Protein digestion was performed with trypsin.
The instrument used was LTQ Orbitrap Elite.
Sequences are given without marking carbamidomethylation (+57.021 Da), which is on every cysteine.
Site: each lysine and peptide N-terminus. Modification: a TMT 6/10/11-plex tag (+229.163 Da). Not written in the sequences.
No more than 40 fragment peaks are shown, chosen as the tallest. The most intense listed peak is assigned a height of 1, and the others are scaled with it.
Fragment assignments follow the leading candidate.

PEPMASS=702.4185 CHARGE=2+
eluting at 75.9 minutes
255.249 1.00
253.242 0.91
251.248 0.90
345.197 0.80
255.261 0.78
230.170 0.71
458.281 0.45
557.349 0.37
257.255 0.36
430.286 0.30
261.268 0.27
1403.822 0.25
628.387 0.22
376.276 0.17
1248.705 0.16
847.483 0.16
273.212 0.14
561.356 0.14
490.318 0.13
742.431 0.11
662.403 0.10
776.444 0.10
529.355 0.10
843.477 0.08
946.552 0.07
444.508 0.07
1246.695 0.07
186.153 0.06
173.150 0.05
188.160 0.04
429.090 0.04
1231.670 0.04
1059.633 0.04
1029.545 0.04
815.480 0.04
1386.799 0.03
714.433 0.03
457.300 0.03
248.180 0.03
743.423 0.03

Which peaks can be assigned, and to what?
ion	m/z
y1 +K	376.276
y2 +N	490.318
y3 +A	561.356
y4 +T	662.403
y5 +N	776.444
y6 +A	847.483
y7 +V	946.552
y8 +I	1059.633
b1 +D	345.197
b2 +I	458.281
b3 +V	557.349
b4 +A	628.387
b5 +N	742.431
b6 +T	843.477
a2	430.286
a3	529.355
a5	714.433
a6	815.480
precursor	1403.822
tag ion	230.170

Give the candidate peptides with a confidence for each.
DIVANTANK
Confidence in the match: 0.99

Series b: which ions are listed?
b1, b2, b3, b4, b5 and b6.

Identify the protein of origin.
3-hydroxybutyrate dehydrogenase, type 1 (A0A3Q2ECZ2), residues 270 to 278; it is shared, with other genes numbering 1.